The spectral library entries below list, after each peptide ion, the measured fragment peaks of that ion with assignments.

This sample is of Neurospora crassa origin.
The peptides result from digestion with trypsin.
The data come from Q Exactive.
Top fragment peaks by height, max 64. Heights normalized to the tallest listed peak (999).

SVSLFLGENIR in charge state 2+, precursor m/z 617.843
101.072, 170
102.056, 61 = imm E
104.053, 112
110.072, 217
112.087, 64 = imm R-NH3
114.092, 58
115.087, 64
117.091, 103
120.081, 999 = imm F
122.071, 48
129.066, 47
129.103, 273
130.087, 71
136.063, 77
136.076, 104
145.097, 249
147.113, 107
152.057, 89
157.061, 44
158.092, 77 = y1-NH3
159.113, 946 = a2
167.082, 62
169.098, 61 = b2-H2O
173.093, 203
173.129, 280 = internal SL-CO
175.073, 53
175.119, 503 = y1
183.150, 183
184.073, 57
187.108, 478 = b2
200.104, 93
200.139, 50
201.124, 313 = internal SL
207.113, 57
211.144, 48
226.082, 44 = internal EN-H2O
233.165, 121 = internal LF-CO
235.109, 47
244.095, 63 = internal EN
244.127, 59
256.130, 381 = b3-H2O
261.159, 118 = internal LF
274.140, 220 = b3
301.115, 68 = internal GEN
304.131, 44
330.183, 46 = internal SLF-H2O
341.222, 55
348.193, 95 = internal SLF
369.215, 119 = b4-H2O
383.213, 60
385.224, 58 = y3-NH3
402.248, 118 = y3
496.303, 56
531.293, 50 = y4
567.339, 58
571.286, 44 = y5-NH3
588.311, 556 = y5
654.370, 115
701.396, 424 = y6
725.408, 137
848.465, 444 = y7
856.449, 77
961.550, 92 = y8
1048.582, 248 = y9
Confidence in the match: almost certain, 99%